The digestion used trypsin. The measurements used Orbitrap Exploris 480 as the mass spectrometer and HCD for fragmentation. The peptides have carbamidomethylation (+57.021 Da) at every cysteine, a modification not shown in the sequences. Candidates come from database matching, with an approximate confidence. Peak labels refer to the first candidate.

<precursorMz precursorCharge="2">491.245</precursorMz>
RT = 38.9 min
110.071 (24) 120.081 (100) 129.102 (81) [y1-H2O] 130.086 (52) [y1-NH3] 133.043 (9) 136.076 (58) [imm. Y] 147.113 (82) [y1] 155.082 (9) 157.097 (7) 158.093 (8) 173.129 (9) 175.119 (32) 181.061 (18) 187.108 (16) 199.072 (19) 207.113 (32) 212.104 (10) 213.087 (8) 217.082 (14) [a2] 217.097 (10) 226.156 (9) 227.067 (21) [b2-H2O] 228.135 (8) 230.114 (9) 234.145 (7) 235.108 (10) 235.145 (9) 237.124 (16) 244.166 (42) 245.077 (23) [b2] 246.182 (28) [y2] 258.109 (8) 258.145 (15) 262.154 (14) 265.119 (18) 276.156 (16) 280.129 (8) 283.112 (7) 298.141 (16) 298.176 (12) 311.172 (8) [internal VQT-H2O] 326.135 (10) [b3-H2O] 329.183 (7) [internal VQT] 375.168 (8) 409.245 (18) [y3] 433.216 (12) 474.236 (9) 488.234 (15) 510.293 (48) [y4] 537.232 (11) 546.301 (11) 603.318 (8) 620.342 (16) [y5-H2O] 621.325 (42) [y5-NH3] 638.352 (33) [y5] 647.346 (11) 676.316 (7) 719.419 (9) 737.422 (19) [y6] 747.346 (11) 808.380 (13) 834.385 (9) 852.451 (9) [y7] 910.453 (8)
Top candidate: EDVQTYVK
Match probability: 90%
Other candidates: none found
Formula: C43H68N10O16
Calculated mass: 980.4815 Da
Cleavages seen: 7 of 7
Residues the ladder does not order: none